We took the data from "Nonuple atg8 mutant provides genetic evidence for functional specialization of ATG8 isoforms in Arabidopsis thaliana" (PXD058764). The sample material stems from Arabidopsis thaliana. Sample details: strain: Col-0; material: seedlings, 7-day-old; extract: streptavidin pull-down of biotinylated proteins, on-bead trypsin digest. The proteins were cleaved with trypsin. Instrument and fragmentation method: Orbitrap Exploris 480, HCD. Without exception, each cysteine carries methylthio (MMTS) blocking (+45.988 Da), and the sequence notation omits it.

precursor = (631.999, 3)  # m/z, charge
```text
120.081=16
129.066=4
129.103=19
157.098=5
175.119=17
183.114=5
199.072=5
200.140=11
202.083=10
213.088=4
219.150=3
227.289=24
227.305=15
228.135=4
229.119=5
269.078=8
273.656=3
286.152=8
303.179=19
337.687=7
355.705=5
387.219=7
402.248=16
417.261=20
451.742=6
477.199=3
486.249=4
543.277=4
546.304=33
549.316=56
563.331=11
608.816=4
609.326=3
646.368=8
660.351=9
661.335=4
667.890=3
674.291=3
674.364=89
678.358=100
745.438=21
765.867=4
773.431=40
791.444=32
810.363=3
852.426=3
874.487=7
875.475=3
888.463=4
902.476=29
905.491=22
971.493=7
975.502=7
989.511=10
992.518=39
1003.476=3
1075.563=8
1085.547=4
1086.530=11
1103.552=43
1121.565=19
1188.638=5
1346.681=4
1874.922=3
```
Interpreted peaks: y5 = 678.358, b5 = 674.364, y4 = 549.316, b9 = 1103.552, b6 = 773.431, y8 = 992.518, b4 = 546.304, y6 = 791.444, b7 = 902.476, y7 = 905.491, a6 = 745.438, b3 = 417.261, y2 = 303.179, y9 = 1121.565, y1 = 175.119, y3 = 402.248, imm F = 120.081, internal QV-CO = 200.140, b9-NH3 = 1086.530, b8 = 989.511, internal SN = 202.083, y5-H2O = 660.351, y2-NH3 = 286.152, a5 = 646.368, a9 = 1075.563, y8-NH3 = 975.502, b8-H2O = 971.493, b6²⁺ = 387.219, b5²⁺ = 337.687, b7²⁺ = 451.742, internal VE = 229.119, y5-NH3 = 661.335, b10²⁺ = 608.816, b8-H2O²⁺ = 486.249, internal QV = 228.135, b9-H2O²⁺ = 543.277, y7-NH3 = 888.463, b9-H2O = 1085.547, b4²⁺ = 273.656
Ranked matches:
#1 RFIEQVESNIEFVQR: confident
Elemental formula: C84H132N24O26
Bonds covered: 12 of 14